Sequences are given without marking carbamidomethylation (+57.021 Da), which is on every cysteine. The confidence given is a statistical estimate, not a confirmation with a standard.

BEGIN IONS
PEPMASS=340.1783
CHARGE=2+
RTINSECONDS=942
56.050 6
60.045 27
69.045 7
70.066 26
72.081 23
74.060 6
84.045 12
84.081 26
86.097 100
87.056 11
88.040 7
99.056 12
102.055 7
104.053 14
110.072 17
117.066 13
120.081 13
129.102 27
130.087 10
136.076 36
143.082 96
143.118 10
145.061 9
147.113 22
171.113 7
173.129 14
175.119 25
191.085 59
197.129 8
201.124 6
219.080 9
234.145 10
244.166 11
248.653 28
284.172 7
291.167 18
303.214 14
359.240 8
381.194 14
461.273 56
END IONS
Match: SMGLGSK (95%)
Mods: none
Formula: C27H50N8O10S
Calculated mass: 678.3371 Da
Precursor mass error: +7.3 ppm
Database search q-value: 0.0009
Observed mass: 678.342 Da
Fragment annotation:
ion	m/z
L/I immonium	86.097
a2	191.085
y5	461.273
y1-H2O	129.102
a1	60.045
K-NH3 immonium	84.081
y1	147.113
y3	291.167
M immonium	104.053
y1-NH3	130.087
y2	234.145
b2	219.080

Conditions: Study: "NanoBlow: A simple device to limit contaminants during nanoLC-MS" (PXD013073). Sample from Mus musculus. The study tests a simple gas-curtain device (NanoBlow) that keeps contaminant ions out of the mass spectrometer inlet during nanoLC-MS. A mouse brain tryptic digest was injected repeatedly at two peptide loads to follow contaminant build-up and peptide identifications over many injections. Sample conditions: material: brain tryptic digest; dose: 100 ng peptide injected. enzyme=trypsin. Run on Q Exactive, fragmented with HCD.